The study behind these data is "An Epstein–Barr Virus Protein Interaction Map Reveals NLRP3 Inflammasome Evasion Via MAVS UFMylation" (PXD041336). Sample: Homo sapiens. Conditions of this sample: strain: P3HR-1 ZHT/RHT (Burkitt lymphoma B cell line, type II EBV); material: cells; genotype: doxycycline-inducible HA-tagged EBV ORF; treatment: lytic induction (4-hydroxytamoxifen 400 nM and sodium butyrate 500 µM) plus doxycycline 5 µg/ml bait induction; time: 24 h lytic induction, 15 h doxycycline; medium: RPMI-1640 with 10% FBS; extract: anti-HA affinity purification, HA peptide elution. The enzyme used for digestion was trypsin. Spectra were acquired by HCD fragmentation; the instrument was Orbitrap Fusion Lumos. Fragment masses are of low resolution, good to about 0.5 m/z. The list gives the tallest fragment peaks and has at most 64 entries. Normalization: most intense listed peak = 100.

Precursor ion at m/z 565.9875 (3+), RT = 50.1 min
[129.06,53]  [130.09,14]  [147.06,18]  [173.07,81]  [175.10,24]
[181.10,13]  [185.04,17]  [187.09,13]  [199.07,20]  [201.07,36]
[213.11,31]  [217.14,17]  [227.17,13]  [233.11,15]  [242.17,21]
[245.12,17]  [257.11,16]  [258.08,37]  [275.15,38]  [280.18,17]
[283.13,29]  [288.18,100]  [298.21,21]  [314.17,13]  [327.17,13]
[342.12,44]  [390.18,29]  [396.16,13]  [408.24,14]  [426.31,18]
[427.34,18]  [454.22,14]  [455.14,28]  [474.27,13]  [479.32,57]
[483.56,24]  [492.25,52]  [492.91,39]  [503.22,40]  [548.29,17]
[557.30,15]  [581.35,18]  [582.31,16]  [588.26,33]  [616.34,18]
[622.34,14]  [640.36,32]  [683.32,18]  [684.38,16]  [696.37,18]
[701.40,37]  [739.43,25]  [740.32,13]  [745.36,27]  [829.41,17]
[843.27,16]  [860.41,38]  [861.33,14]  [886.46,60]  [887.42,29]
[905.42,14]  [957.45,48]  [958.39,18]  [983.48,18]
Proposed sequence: SIIKPTVPDEIIDQK
Confidence: near certain
Other candidates: n/a
Precursor mass error: -2.8 ppm; Explained intensity: 42%; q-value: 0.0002; Neutral mass: 1694.941 Da
Identified fragments: a2 (173.07), y8++ (479.32), y1-H2O (129.06), y8 (957.45), y4 (503.22), y7 (860.41), y2 (275.15), y2-NH3 (258.08), b2 (201.07), b11-H2O++ (588.26), b6 (640.36), y3 (390.18), y6 (745.36), b7 (739.43), y8 13C (958.39), y5 (616.34), y1 (147.06), y2-H2O (257.11), b6-H2O (622.34), y7 13C (861.33), b3 (314.17), b7 13C (740.32)